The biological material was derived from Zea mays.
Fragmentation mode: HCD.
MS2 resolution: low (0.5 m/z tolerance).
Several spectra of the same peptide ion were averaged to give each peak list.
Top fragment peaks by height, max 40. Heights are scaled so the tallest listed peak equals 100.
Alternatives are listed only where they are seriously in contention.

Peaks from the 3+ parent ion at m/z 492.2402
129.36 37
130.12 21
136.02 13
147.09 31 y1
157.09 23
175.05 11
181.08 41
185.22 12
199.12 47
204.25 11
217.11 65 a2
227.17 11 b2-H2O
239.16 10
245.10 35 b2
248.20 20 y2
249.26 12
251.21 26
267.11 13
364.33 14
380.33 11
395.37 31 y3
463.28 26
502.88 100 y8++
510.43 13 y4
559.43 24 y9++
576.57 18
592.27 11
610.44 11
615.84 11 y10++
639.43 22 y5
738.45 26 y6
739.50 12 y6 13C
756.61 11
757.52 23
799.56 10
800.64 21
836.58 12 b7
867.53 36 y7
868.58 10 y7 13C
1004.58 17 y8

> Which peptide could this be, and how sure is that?
- DELLHEVEDFTK (very strong, 99%)

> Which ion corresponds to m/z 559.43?
m/z 559.43, ion y9++, the last 9 residues (LHEVEDFTK), charge 2+.

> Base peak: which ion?
That peak, m/z 502.88, is y8++: the last 8 residues (HEVEDFTK), charge 2+.

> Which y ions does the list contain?
y1, y2, y3, y4, y5, y6, y7, y8, y9 and y10.